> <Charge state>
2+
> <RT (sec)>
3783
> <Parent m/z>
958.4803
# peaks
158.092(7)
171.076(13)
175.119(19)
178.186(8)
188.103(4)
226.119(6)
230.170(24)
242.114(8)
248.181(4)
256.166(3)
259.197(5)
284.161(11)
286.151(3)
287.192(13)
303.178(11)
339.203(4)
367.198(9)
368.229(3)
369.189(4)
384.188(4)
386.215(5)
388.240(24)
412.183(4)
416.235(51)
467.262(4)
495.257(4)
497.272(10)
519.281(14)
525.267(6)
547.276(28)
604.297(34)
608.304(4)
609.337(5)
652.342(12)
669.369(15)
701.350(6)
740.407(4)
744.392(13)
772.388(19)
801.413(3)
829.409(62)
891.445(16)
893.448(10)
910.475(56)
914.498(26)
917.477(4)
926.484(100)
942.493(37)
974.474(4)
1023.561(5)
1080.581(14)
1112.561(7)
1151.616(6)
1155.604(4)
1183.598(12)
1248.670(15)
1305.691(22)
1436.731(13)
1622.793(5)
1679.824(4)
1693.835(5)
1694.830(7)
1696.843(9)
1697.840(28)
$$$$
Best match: [TMT6plex]-GEMGPAGIP[Oxidation]GAP[Oxidation]GLM[Oxidation]GAR, moderate
Assigned peaks: 926.48 -> precursor-CH4SO++; 829.41 -> b7; 910.48 -> y10-CH4SO; 416.24 -> b2; 942.49 -> b8; 604.30 -> b4; 547.28 -> b3; 914.50 -> a8; 230.17 -> intact tag; 388.24 -> a2; 1305.69 -> y15-CH4SO; 175.12 -> y1; 772.39 -> b6; 669.37 -> y7-CH4SO; 1248.67 -> y14-CH4SO; 519.28 -> a3; 1080.58 -> y12-CH4SO; 171.08 -> internal-P[Oxidation]G; 1436.73 -> y16-CH4SO; 287.19 -> b1; 744.39 -> a6; 1183.60 -> b11; 303.18 -> y3; 284.16 -> internal-GIP[Oxidation]; 242.11 -> internal-P[Oxidation]GA; 1112.56 -> b10; 158.09 -> y1-NH3; 701.35 -> b5; 525.27 -> internal-P[Oxidation]GAP[Oxidation]GL; 1151.62 -> y13-CH4SO; 226.12 -> internal-GPA; 1023.56 -> y11-CH4SO; 259.20 -> a1; 386.22 -> y4-CH4SO; 412.18 -> internal-P[Oxidation]GAP[Oxidation]G; 1155.60 -> a11; 974.47 -> y10; 740.41 -> y8-CH4SO; 339.20 -> internal-PAGI; 286.15 -> y3-NH3; 801.41 -> a7

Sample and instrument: Sample source (organism): Homo sapiens. Proteins were subjected to digestion with trypsin. Setup: Q Exactive, HCD.